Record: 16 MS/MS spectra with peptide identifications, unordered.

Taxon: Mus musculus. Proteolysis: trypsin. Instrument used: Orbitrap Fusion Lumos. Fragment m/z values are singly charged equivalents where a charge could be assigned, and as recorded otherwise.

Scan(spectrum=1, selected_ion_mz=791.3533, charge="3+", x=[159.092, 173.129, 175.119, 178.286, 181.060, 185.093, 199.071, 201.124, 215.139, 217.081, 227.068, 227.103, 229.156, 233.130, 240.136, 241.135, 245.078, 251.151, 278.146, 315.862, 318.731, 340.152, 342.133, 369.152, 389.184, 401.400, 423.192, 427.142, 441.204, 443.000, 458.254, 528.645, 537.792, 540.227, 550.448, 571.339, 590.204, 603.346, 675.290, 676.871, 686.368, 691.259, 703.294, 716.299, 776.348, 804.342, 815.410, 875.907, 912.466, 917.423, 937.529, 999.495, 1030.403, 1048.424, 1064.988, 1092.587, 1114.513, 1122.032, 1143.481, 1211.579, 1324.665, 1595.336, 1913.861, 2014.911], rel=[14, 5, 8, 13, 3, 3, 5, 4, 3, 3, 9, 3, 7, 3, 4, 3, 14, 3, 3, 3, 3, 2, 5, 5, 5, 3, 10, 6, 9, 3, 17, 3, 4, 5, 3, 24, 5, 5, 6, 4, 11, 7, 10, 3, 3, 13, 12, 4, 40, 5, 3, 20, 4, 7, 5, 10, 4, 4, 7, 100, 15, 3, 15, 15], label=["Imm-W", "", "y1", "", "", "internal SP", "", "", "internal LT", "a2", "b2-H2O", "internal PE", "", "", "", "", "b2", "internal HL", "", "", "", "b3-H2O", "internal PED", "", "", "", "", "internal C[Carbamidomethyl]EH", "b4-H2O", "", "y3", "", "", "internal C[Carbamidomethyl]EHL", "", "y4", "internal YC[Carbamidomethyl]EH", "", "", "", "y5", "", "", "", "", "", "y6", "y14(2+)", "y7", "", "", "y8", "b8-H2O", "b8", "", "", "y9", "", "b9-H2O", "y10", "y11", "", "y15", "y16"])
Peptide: EDLTYC[Carbamidomethyl]EHLPDSPEDIPWR (prob. 0.99)
Chemical formula: C104H150N26O36S
Calculated monoisotopic mass: 2371.0427 Da
Intensity explained: 69%
Stretches of unproven order: E1-D2, C6-H8, P17-W18

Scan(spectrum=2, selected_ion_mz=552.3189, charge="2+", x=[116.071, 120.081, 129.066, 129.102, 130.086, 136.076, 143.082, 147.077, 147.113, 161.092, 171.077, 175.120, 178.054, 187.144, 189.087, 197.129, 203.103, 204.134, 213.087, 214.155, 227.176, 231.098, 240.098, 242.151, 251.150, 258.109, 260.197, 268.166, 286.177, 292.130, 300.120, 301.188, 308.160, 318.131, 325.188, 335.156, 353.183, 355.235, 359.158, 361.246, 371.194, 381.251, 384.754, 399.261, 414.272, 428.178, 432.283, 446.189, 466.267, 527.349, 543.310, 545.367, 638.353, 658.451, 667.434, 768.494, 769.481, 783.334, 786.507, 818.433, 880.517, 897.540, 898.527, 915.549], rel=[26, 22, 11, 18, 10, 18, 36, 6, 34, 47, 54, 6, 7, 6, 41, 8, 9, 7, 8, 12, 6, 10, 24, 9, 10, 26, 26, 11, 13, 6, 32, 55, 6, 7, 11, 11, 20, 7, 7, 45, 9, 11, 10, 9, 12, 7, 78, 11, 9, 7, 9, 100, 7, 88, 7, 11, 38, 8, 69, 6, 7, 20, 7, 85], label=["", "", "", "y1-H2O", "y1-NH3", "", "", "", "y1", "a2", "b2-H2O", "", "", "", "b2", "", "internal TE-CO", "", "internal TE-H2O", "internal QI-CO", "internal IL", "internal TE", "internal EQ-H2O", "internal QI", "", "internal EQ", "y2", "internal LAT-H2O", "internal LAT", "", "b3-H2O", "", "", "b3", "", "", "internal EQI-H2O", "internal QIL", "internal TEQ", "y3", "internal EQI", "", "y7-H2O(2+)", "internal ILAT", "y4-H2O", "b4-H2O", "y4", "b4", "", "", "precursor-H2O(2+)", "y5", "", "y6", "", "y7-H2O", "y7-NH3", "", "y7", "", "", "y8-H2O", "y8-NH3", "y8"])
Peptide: STEQILATLK (prob. 0.99)
Chemical formula: C48H86N12O17
Calculated monoisotopic mass: 1102.6234 Da
Intensity explained: 77%
Stretches of unproven order: S1-T2

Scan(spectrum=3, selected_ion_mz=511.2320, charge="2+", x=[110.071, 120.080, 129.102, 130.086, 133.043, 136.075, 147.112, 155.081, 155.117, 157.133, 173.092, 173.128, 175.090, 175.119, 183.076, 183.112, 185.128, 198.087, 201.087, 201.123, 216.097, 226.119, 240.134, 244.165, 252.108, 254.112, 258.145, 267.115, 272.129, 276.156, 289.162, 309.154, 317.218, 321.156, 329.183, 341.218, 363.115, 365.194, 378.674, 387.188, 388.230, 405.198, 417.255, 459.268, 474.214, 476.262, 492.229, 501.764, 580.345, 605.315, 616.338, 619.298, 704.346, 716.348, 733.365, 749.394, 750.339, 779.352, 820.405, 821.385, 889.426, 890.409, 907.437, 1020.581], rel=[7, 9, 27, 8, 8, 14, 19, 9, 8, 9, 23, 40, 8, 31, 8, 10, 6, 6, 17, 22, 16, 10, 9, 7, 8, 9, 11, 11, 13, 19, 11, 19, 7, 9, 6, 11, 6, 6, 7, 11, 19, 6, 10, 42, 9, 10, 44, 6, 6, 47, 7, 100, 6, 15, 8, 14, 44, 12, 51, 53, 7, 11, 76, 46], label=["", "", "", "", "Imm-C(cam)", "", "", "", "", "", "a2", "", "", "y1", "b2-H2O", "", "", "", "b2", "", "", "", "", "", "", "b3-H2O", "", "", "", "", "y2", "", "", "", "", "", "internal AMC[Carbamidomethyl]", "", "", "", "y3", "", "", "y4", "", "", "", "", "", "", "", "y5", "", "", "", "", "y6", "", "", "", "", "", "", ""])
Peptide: EAAMC[Carbamidomethyl]AVNR (prob. 0.99)
Chemical formula: C39H68N14O14S2
Calculated monoisotopic mass: 1020.4481 Da
Intensity explained: 28%
Stretches of unproven order: E1-A2

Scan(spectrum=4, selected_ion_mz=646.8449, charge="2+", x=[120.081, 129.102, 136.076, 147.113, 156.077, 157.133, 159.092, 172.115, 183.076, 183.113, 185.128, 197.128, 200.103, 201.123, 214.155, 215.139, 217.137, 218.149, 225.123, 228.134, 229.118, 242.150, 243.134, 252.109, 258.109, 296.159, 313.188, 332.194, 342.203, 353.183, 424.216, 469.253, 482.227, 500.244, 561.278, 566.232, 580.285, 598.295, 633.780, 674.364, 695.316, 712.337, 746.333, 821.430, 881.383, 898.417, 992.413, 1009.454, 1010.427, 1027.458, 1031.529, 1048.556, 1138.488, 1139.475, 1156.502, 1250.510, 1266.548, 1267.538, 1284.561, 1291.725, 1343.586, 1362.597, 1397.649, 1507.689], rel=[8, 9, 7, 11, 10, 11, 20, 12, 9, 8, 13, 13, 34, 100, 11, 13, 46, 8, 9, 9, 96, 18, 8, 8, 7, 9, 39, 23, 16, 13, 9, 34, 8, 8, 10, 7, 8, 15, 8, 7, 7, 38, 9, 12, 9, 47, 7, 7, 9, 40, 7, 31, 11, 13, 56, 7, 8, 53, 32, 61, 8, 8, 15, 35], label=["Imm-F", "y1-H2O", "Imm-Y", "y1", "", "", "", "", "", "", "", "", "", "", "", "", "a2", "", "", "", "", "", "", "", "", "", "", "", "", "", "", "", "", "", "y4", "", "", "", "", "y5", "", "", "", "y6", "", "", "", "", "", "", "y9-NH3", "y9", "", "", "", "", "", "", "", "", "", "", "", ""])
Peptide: MIGGLFIYNHK (prob. 0.90)
Chemical formula: C61H93N15O14S
Calculated monoisotopic mass: 1291.6747 Da
Intensity explained: 12%
Stretches of unproven order: M1-I2, G3-L5, Y8-H10

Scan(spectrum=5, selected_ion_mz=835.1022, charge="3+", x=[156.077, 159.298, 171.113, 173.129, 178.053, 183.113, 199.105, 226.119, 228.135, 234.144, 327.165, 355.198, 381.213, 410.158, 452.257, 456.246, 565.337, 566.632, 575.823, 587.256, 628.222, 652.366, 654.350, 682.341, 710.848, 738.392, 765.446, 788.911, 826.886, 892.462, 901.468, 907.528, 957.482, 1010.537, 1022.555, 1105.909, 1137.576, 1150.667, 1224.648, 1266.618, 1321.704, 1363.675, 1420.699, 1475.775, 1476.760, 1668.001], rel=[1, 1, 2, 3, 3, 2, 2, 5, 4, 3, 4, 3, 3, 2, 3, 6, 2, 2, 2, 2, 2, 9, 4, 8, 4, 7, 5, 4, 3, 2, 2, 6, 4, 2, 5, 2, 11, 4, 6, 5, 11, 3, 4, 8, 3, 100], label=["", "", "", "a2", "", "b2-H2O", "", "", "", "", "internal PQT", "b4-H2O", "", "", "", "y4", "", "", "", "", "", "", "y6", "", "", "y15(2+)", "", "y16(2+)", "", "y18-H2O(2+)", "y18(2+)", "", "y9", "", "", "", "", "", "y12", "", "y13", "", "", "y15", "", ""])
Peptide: SLTALSEPQTPGPPGLTTTPTPPDK (prob. 0.90)
Chemical formula: C110H179N27O39
Calculated monoisotopic mass: 2502.2853 Da
Intensity explained: 23%
Stretches of unproven order: S1-E7, P8-Q9, P11-G12, P14-L16, P20-T21, P22-K25

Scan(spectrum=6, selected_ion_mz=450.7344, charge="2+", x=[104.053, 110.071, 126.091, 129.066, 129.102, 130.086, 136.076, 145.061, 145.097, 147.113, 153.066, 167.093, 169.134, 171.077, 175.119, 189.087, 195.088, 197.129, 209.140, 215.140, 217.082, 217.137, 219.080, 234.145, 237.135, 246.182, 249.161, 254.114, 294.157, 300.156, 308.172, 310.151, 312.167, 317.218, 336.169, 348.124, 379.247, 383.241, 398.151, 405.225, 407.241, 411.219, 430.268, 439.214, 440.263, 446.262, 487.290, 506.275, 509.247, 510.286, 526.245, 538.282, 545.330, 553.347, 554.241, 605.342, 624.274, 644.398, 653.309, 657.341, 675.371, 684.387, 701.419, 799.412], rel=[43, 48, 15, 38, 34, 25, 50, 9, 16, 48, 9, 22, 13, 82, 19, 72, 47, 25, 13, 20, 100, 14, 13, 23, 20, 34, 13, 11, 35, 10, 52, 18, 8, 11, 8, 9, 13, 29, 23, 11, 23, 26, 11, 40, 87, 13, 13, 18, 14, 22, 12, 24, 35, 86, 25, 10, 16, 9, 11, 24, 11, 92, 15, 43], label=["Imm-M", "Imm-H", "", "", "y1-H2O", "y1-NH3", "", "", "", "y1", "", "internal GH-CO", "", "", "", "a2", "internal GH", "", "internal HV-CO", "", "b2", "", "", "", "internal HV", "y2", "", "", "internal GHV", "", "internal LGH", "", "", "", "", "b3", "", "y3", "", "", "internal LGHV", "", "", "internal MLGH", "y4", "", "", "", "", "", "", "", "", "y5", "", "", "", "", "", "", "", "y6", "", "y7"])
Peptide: TDMLGHVK (prob. 0.99)
Chemical formula: C38H65N11O12S
Calculated monoisotopic mass: 899.4535 Da
Intensity explained: 56%
Stretches of unproven order: none

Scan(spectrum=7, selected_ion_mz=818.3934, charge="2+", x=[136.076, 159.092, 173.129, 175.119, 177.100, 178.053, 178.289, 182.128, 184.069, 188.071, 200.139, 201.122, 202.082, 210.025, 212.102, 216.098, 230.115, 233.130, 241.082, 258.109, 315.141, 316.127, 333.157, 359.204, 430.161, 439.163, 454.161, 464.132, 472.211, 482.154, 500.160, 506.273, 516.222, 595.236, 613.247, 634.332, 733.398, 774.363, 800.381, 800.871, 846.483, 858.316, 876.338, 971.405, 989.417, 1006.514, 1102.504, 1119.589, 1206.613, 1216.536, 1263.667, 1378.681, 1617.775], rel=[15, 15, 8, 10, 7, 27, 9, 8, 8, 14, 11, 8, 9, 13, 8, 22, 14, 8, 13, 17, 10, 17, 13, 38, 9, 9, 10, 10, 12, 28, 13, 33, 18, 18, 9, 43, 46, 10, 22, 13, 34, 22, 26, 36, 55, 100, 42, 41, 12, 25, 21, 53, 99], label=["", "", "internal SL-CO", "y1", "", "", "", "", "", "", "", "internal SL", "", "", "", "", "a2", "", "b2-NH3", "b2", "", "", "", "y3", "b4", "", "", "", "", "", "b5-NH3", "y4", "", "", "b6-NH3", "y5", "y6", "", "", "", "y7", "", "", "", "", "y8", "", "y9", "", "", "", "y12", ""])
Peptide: QEDGSLC[Carbamidomethyl]LVQFPSR (prob. 0.99)
Chemical formula: C69H110N20O24S
Calculated monoisotopic mass: 1634.7723 Da
Intensity explained: 41%
Stretches of unproven order: Q1-E2, D3-G4, P12-S13

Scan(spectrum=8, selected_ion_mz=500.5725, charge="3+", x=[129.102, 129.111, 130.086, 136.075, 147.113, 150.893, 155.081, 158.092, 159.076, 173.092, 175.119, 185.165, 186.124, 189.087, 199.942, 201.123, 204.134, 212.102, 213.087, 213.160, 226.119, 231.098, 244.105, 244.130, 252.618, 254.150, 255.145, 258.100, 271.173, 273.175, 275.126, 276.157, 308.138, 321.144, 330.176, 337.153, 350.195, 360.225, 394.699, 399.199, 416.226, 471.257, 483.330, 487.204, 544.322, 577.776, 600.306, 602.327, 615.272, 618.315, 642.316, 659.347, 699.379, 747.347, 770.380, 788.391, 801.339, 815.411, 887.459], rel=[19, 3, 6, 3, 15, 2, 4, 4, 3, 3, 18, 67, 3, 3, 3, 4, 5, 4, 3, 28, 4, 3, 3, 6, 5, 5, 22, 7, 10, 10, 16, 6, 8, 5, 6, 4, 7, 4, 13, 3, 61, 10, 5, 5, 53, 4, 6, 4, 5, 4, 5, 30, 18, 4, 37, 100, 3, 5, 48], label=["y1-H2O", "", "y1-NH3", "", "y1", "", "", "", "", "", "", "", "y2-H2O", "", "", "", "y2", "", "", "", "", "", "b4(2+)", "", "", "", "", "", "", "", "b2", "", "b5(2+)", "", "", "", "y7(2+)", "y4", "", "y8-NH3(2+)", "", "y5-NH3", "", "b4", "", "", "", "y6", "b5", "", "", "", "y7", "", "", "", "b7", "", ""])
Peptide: HHPDQADPNQGVGK (prob. 0.90)
Chemical formula: C62H94N22O22
Calculated monoisotopic mass: 1498.6913 Da
Intensity explained: 18%
Stretches of unproven order: P3-D4, A6-D7, N9-Q10, G11-V12

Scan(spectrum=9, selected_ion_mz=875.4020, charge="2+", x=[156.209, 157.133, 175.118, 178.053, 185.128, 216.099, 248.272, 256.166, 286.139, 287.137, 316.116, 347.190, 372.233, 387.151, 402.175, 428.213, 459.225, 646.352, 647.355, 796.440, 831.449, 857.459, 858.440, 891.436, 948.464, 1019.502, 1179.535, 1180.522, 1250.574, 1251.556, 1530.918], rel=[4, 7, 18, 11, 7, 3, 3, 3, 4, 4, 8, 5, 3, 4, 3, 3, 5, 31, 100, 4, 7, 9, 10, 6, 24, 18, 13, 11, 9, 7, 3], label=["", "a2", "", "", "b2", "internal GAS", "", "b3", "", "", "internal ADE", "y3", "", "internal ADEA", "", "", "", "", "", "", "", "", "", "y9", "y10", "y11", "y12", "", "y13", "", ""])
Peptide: ALADEAC[Carbamidomethyl]AGGASTDLAEK (prob. 0.90)
Chemical formula: C70H116N20O30S
Calculated monoisotopic mass: 1748.7887 Da
Intensity explained: 31%
Stretches of unproven order: A1-L2, D4-E5, G10-L15, A16-K18

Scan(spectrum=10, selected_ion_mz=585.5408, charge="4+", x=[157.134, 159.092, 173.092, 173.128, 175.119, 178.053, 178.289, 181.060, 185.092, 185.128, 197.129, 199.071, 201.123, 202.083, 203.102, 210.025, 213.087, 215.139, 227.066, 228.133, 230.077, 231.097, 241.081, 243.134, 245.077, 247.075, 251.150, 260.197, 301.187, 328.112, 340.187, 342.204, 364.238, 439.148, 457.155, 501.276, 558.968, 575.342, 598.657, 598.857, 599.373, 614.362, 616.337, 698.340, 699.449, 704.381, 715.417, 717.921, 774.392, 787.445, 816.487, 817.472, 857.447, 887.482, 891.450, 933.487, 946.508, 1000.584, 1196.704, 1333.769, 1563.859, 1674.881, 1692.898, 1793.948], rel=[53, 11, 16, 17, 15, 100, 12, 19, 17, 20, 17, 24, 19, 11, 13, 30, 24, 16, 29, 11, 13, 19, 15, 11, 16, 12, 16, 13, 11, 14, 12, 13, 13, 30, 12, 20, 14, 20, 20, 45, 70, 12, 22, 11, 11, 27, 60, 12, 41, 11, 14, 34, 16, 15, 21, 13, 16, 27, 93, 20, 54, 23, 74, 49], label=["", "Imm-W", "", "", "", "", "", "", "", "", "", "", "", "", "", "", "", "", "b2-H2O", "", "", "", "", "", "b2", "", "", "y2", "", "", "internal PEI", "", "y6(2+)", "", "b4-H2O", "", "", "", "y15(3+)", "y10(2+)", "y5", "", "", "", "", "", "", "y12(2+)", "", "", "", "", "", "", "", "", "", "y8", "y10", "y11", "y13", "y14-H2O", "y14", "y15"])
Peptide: EDETATEETHPVSWKPEIIK (prob. 0.99)
Chemical formula: C103H159N25O37
Calculated monoisotopic mass: 2338.1329 Da
Intensity explained: 38%
Stretches of unproven order: E1-D2, E3-A5, P11-V12, S13-W14, P16-I18, I19-K20

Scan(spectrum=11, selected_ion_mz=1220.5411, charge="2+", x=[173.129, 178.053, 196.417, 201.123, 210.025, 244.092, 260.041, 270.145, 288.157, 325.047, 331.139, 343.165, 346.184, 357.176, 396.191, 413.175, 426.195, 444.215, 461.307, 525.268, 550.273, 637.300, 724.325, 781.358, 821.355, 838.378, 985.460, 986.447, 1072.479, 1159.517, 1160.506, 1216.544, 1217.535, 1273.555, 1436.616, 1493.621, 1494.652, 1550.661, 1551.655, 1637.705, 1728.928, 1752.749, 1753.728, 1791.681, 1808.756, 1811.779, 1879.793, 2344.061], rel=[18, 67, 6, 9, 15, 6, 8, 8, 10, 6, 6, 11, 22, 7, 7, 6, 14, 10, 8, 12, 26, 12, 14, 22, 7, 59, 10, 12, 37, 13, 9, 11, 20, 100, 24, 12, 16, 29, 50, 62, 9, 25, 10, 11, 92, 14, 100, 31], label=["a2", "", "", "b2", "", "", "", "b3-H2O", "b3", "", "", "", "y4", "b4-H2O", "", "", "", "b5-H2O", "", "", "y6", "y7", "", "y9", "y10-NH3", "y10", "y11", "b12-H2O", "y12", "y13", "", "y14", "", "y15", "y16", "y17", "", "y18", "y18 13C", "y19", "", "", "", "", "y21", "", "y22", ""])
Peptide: SISSSVAGNSGGYGGSSFGGSSGFGGGR (prob. 0.99)
Chemical formula: C100H150N32O40
Calculated monoisotopic mass: 2439.0687 Da
Intensity explained: 70%
Stretches of unproven order: S1-I2, S4-V6, G8-N9, G20-S21, G23-F24, G25-R28

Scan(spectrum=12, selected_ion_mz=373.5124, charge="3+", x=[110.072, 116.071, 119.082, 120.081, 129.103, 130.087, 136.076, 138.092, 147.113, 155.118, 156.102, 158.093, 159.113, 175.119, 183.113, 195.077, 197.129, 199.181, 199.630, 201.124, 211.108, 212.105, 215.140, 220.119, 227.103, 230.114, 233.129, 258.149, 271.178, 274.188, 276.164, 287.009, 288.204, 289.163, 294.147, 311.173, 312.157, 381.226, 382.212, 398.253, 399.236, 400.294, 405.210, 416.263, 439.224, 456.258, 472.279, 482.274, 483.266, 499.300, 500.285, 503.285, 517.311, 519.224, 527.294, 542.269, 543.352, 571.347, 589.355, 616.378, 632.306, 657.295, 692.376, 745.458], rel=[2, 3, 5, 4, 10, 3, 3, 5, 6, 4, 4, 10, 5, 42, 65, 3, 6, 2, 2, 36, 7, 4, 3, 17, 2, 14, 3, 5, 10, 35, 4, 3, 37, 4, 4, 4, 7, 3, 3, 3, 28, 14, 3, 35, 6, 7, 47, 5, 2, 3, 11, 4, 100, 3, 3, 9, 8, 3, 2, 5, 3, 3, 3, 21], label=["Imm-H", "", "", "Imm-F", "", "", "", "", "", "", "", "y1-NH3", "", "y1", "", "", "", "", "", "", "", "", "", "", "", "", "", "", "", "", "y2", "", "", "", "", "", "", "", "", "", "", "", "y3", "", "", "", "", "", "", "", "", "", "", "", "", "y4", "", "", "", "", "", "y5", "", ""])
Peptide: SQVFDHETR (prob. 0.90)
Chemical formula: C47H71N15O17
Calculated monoisotopic mass: 1117.5152 Da
Intensity explained: 11%
Stretches of unproven order: S1-F4

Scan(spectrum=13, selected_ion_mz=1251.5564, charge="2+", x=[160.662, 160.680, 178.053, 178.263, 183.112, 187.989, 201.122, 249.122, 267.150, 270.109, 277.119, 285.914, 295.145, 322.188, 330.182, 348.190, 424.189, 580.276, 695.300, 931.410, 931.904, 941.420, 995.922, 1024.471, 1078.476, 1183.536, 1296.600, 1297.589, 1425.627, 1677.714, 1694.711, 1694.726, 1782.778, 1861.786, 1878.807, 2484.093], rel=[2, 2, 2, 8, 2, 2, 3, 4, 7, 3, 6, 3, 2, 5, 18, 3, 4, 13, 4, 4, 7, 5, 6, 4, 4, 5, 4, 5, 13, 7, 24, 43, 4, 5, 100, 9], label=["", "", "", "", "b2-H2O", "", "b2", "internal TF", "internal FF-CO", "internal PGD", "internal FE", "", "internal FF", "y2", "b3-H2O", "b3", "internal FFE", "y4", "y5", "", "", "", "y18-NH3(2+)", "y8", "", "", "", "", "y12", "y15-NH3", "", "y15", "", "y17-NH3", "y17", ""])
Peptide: VTFFEPSPGDENGTSNKDEEFR (prob. 0.90)
Chemical formula: C108H156N28O41
Calculated monoisotopic mass: 2501.0983 Da
Intensity explained: 74%
Stretches of unproven order: V1-T2, F4-E5, P6-S7, P8-D10, E11-T14, S15-K17, F21-R22

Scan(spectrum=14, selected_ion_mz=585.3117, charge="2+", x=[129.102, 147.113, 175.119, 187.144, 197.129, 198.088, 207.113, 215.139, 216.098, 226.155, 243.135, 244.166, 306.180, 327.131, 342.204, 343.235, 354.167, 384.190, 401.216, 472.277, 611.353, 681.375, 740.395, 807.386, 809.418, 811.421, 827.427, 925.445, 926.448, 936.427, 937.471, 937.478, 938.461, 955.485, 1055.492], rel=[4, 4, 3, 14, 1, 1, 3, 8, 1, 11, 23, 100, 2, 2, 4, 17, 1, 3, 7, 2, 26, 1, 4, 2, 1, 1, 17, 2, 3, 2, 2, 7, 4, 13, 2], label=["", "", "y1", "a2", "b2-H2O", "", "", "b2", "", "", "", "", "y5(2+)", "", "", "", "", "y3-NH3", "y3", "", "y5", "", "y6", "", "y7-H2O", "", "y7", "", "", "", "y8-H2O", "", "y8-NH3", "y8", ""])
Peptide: TLQSEPLPER (prob. 0.99)
Chemical formula: C50H84N14O18
Calculated monoisotopic mass: 1168.6088 Da
Intensity explained: 36%
Stretches of unproven order: T1-L2, P6-L7, P8-E9

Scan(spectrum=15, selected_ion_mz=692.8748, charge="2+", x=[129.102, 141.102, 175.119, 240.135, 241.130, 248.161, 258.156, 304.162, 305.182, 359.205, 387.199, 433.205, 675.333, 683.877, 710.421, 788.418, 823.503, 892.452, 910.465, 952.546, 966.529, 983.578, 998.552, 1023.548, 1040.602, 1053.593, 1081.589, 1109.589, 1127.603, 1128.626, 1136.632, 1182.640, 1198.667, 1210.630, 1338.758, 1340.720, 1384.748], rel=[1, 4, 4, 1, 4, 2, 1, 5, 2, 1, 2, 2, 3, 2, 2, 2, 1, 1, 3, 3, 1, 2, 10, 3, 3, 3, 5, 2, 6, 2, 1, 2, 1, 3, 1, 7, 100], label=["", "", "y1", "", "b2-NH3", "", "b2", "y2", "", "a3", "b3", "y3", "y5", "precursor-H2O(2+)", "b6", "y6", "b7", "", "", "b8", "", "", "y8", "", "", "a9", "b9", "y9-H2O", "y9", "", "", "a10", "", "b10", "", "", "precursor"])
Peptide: TREPLILEEER (prob. 0.99)
Chemical formula: C59H101N17O21
Calculated monoisotopic mass: 1383.7358 Da
Intensity explained: 82%
Stretches of unproven order: T1-R2, P4-L5

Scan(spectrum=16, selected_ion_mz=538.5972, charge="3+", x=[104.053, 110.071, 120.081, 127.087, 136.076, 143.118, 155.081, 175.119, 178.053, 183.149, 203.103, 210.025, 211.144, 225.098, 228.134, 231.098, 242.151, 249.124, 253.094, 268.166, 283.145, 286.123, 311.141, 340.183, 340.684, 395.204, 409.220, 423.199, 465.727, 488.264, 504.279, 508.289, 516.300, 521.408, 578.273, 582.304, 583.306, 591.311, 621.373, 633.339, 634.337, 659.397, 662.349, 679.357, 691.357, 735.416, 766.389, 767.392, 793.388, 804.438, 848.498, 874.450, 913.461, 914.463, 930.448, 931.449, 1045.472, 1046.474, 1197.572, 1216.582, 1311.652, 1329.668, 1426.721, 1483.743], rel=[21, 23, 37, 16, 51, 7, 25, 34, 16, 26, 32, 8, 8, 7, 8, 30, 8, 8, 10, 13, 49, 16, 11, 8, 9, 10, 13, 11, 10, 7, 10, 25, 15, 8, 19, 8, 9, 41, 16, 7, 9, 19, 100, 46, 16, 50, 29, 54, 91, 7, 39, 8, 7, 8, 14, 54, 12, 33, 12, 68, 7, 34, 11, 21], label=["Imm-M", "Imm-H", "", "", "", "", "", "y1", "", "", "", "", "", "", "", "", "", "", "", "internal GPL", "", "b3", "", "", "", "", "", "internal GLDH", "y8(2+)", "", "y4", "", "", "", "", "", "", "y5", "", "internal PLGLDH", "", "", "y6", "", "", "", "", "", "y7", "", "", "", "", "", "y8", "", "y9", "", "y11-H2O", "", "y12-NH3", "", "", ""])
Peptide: MGPLGLDHMASSIER (prob. 0.99)
Chemical formula: C67H112N20O22S2
Calculated monoisotopic mass: 1612.7701 Da
Intensity explained: 29%
Stretches of unproven order: M1-P3, L4-L6, S12-E14